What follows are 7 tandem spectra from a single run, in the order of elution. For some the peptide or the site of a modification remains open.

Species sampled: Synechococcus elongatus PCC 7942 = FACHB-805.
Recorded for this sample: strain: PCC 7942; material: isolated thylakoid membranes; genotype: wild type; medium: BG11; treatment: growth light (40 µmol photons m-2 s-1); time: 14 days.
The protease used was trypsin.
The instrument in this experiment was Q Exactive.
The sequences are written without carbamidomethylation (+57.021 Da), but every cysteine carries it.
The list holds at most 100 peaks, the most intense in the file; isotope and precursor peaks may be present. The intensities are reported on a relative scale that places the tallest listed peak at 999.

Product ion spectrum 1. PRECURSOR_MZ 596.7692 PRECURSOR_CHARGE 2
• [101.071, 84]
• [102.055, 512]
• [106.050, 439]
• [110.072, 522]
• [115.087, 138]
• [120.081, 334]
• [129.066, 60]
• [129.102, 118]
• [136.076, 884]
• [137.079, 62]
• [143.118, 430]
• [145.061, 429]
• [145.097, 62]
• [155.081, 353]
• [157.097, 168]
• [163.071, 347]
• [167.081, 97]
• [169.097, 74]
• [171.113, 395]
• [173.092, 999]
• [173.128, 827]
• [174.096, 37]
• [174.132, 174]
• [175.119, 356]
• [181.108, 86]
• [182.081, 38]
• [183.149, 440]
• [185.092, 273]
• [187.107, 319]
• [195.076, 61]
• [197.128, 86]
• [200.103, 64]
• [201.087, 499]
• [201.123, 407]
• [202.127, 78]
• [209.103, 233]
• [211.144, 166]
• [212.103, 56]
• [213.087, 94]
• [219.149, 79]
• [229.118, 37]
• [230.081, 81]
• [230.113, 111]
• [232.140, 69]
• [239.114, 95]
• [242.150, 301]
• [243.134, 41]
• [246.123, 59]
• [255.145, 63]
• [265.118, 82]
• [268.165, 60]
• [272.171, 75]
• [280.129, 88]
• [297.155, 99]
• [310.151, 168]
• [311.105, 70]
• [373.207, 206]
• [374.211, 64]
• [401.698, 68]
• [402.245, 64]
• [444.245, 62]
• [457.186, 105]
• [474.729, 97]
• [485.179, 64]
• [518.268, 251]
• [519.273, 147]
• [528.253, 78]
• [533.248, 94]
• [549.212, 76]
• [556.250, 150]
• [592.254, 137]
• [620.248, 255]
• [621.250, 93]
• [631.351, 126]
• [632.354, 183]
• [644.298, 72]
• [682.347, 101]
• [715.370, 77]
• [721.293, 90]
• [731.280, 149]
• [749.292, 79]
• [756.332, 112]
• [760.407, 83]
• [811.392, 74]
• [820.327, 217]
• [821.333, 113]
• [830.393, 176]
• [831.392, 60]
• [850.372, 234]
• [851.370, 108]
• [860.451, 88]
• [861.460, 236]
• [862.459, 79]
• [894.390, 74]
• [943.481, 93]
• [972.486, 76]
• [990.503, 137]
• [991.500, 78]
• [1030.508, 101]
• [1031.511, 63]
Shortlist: unassigned

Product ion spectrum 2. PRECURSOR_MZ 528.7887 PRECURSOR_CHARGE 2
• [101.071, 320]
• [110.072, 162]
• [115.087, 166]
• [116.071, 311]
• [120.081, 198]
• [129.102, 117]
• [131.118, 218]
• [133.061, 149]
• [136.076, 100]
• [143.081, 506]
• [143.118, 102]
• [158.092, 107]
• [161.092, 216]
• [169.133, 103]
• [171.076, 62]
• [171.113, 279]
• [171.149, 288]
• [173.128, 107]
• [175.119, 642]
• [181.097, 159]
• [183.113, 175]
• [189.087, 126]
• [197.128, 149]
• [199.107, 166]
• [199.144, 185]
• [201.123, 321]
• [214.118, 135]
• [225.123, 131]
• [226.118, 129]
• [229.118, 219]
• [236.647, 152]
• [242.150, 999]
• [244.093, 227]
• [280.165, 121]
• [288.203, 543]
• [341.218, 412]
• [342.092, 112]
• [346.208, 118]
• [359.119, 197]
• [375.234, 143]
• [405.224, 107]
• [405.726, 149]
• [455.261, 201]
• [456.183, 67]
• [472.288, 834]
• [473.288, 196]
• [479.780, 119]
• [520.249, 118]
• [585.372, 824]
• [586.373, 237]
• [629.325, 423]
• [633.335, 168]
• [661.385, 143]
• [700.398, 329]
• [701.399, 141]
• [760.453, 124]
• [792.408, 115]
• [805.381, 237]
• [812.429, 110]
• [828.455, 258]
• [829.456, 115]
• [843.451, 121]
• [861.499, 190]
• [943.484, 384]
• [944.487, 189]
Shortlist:
* IDQDLPTVR (0.99)
Formula: C45H77N13O16
Intensity explained: 40%
Bond coverage: 7 of 8
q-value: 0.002
Peak identities: y1 175.119, y3 375.234, y4 472.288, y4++ 236.647, y5 585.372, y6 700.398, y7 828.455, y8 943.484, b2 229.118, y1-NH3 158.092, y4-NH3 455.261, y7-H2O++ 405.726, a2 201.123, internal DQD 359.119, Q immonium 101.071, y4 iso1 473.288, y5 iso1 586.373, y6 iso1 701.399, y7 iso1 829.456, y8 iso1 944.487

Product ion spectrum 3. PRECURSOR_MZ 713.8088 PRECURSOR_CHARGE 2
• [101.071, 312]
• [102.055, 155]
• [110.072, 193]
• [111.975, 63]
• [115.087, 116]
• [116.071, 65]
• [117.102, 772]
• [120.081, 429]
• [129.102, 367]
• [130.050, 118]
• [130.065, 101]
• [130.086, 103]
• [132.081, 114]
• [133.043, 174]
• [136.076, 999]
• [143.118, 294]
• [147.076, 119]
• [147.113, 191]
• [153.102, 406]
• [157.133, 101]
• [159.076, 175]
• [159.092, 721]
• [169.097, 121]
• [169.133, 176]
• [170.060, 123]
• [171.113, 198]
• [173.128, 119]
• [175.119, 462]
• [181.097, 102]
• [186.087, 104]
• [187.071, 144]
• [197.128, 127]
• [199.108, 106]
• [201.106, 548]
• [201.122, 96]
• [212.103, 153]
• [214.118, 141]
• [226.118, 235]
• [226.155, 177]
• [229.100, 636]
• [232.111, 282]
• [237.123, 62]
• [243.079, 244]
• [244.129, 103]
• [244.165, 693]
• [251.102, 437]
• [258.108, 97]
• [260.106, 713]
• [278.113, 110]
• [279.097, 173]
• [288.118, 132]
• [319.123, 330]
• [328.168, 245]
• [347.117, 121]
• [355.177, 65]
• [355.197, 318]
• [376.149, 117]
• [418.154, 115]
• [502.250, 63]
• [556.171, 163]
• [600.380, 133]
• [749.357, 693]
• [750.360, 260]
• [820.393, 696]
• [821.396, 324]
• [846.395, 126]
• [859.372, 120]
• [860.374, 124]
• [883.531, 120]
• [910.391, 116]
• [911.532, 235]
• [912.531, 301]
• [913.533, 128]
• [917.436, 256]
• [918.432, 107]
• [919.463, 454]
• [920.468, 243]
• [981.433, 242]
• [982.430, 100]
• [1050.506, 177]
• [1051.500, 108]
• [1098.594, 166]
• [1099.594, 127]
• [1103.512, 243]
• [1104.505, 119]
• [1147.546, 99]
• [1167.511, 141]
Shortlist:
* VCWAM(ox)NFEEPK (0.85)
Formula: C63H91N15O19S2
Intensity explained: 29%
Bond coverage: 6 of 10
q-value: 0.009
Peak identities: y1 147.113, y2 244.165, y4 502.250, y7 910.391, y8 981.433, y9 1167.511, b2 260.106, y1-H2O 129.102, y1-NH3 130.086, y2-H2O 226.155, y3-H2O 355.197, y7-CH4SO 846.395, y8-CH4SO 917.436, y9-CH4SO 1103.512, a2 232.111, internal CWA 418.154, E immonium 102.055, F immonium 120.081, C(cam) immonium 133.043, W immonium 159.092, y8-CH4SO iso1 918.432, y8 iso1 982.430

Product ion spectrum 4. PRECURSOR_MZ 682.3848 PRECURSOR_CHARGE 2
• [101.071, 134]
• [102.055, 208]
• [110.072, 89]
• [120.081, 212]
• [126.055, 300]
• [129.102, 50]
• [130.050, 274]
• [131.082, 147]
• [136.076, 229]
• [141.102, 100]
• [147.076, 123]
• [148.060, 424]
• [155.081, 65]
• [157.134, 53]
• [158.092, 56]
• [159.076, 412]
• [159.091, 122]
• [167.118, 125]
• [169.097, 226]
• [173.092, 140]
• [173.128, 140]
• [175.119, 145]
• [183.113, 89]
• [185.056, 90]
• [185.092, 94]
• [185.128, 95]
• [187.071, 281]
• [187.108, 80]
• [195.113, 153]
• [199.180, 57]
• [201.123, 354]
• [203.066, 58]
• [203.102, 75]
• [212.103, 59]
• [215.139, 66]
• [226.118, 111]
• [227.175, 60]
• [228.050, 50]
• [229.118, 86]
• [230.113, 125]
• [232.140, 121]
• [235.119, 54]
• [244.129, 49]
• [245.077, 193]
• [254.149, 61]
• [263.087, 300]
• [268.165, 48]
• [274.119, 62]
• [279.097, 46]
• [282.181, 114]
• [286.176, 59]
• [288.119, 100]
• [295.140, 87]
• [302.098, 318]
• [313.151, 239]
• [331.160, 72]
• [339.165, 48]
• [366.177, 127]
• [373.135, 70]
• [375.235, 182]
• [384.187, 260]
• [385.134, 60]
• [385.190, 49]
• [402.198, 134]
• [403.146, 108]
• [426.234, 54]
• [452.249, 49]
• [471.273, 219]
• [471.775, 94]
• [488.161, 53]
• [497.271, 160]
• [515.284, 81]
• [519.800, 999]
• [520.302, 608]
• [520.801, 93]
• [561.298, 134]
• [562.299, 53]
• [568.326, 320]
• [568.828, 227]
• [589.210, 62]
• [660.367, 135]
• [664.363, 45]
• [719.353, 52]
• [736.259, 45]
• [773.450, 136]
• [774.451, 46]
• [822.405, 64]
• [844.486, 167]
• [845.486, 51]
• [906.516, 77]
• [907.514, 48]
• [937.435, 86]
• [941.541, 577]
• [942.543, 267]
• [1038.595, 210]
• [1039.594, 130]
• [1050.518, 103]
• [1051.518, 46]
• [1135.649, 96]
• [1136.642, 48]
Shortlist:
* EVPPPALVADLSR (0.99)
Formula: C61H102N16O19
Intensity explained: 40%
Bond coverage: 9 of 12
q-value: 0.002
Peak identities: y1 175.119, y3 375.235, y5 561.298, y6 660.367, y7 773.450, y8 844.486, y9 941.541, y9++ 471.273, y10 1038.595, y10++ 519.800, y11 1135.649, y11++ 568.326, b2 229.118, y1-NH3 158.092, a1 102.055, a2 201.123, internal PAL 282.181, y9++ iso1 471.775, y10++ iso1 520.302, y10++ iso2 520.801, y5 iso1 562.299, y11++ iso1 568.828, y7 iso1 774.451, y8 iso1 845.486, y9 iso1 942.543, y10 iso1 1039.594, y11 iso1 1136.642

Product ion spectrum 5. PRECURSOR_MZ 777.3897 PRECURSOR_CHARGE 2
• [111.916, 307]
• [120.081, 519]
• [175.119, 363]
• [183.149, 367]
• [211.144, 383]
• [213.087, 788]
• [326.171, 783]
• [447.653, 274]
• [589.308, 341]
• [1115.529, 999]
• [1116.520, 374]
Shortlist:
* LPDLPWQDWLDR (0.90)
Formula: C73H104N18O20
Intensity explained: 73%
Bond coverage: 5 of 11
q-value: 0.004
Peak identities: y1 175.119, y4 589.308, y8 1115.529, b2 211.144, b3 326.171, a2 183.149, internal PD 213.087

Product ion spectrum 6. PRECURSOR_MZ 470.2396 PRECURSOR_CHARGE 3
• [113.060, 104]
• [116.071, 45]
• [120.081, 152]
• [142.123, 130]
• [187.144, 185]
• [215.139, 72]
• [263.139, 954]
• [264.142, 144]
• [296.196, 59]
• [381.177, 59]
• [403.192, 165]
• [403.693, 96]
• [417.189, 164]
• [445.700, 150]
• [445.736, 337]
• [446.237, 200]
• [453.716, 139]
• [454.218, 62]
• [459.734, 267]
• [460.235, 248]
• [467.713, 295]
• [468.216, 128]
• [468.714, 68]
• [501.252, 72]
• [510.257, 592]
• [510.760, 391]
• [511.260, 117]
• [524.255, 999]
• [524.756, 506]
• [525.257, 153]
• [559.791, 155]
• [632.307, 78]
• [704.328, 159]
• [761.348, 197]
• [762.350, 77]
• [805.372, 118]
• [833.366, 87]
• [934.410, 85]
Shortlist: unassigned

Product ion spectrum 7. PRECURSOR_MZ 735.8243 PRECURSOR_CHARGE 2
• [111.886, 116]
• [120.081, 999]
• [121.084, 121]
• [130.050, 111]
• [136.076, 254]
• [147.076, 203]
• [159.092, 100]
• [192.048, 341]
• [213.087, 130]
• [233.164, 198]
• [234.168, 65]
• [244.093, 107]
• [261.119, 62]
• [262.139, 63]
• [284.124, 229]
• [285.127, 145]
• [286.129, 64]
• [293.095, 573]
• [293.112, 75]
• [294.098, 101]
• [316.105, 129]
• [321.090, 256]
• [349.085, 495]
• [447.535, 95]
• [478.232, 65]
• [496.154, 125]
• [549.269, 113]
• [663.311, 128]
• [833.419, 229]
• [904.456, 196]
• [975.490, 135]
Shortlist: not identified